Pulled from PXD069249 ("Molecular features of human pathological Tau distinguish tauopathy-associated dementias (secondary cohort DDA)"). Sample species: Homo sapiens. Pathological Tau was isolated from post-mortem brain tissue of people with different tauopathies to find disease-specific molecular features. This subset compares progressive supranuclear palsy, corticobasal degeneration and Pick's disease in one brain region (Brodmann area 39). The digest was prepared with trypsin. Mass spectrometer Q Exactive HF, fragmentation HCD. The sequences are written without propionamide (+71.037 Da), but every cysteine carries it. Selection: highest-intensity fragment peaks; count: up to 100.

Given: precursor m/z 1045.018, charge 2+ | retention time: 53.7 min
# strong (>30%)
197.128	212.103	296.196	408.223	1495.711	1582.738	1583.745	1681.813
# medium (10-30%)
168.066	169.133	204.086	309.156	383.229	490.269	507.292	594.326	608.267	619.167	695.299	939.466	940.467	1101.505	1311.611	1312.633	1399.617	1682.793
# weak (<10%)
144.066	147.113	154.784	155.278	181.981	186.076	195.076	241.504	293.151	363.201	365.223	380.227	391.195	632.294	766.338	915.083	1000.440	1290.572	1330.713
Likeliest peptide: PNPVVSPSPLTSFASSCAEK
How sure: 99%
Mods: only the fixed ones; Molecular formula: C91H145N23O31S; Calculated monoisotopic mass: 2088.0198 Da; Intensity explained: 77%; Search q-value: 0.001; From protein: Teneurin-4 (TENM4, Q6N022); Location: 1019-1038; Observed mass: 2088.021 Da
Marked peaks: 147.113 y1, 169.133 PV-CO internal, 195.076 b2-NH3, 197.128 PV internal, 212.103 b2, 296.196 PVV internal, 309.156 b3, 380.227 a4, 383.229 PVVS internal, 391.195 b4-NH3, 408.223 b4, 490.269 b5-NH3, 507.292 b5, 594.326 b6, 608.267 y5, 695.299 y6, 766.338 y7, 939.466 y18^2+, 1000.440 y9, 1311.611 y12, 1495.711 y14, 1582.738 y15, 1583.745 y15 iso1, 1681.813 y16